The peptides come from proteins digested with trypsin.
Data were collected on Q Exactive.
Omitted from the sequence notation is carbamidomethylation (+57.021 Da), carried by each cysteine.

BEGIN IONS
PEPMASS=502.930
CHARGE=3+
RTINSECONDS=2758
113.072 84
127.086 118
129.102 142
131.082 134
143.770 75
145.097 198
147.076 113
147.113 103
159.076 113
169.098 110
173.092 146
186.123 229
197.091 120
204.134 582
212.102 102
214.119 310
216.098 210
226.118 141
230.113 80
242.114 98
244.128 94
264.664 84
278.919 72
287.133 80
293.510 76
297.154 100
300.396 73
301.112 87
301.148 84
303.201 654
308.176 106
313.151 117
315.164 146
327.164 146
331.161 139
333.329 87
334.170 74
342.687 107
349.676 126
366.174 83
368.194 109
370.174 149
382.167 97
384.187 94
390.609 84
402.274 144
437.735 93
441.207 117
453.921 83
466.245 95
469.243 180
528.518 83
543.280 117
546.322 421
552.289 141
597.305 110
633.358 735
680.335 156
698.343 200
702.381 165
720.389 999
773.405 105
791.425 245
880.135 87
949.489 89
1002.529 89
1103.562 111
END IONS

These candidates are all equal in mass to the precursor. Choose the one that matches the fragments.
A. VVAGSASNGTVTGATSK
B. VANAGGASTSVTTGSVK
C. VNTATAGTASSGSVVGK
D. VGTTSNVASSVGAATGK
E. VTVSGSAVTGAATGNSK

Select C (VNTATAGTASSGSVVGK).

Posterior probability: 0.99
Fragment assignments: 147.113 [y1]; 204.134 [y2]; 303.201 [y3]; 402.274 [y4]; 546.322 [y6]; 633.358 [y7]; 720.389 [y8]; 791.425 [y9]; 949.489 [y11]; 214.119 [b2]; 315.164 [b3]; 129.102 [y1-H2O]; 264.664 [y6-H2O++]; 308.176 [y7-H2O++]; 702.381 [y8-H2O]; 773.405 [y9-H2O]; 437.735 [y10-H2O++]; 466.245 [y11-H2O++]; 1002.529 [y12-H2O]; 1103.562 [y13-H2O]; 552.289 [y13-H2O++]; 197.091 [b2-NH3]; 297.154 [b3-H2O]; 368.194 [b4-H2O]; 469.243 [b5-H2O]; 597.305 [b7-H2O]; 698.343 [b8-H2O]; 186.123 [a2]; 131.082 [internal GT-CO]; 145.097 [internal TA-CO]; 159.076 [internal GT]; 173.092 [internal TA]; 212.102 [internal TAG-H2O]; 216.098 [internal NT]; 226.118 [internal ATA-H2O]; 230.113 [internal TAG]; 244.128 [internal ATA]; 287.133 [internal NTA]; 301.148 [internal ATAG]; 331.161 [internal TAGT]